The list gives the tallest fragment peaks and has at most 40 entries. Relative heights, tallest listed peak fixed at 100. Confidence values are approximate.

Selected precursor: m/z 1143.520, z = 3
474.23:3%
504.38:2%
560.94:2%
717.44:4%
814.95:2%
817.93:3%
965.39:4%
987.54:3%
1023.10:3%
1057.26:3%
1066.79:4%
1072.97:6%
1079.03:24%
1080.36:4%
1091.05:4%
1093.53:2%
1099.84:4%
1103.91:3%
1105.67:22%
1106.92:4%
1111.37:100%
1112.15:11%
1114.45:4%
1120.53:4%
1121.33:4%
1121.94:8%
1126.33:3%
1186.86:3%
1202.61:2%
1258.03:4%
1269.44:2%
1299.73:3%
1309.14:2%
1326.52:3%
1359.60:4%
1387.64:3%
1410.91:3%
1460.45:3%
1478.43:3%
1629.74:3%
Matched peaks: 474.23 is y4, 504.38 is b7++, 560.94 is b8++, 965.39 is y17-H3PO4++, 1057.26 is b17-H3PO4++, 1105.67 is b17++ or y19-H3PO4++, 1120.53 is b8, 1121.94 is b18-H3PO4++, 1202.61 is y20-H2O++, 1299.73 is b20++, 1478.43 is b23++
Candidates: {"(+229.16)-AVQHLQTIS(+79.97)NLSENQAS(+79.97)EEEDELGELR": "unlikely", "(+229.16)-AVQHLQTIS(+79.97)NLS(+79.97)ENQASEEEDELGELR": "unlikely", "(+229.16)-AVQHLQTISNLS(+79.97)ENQAS(+79.97)EEEDELGELR": "unlikely"}
The doubt is over which residue is modified.
Source protein: Protein phosphatase 1 regulatory subunit 1B (Ppp1r1b, Q60829); Location: 81-107

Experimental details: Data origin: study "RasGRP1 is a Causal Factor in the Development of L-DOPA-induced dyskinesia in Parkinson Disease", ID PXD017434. Sample organism: Mus musculus. Experimental condition: material: striatum; treatment: L-DOPA; extract: phosphopeptide enrichment (Fe-NTA). Proteins were cut into peptides with trypsin. Instrument and fragmentation method: Orbitrap Fusion, CID. Expect fragment mass errors of up to 0.5 m/z.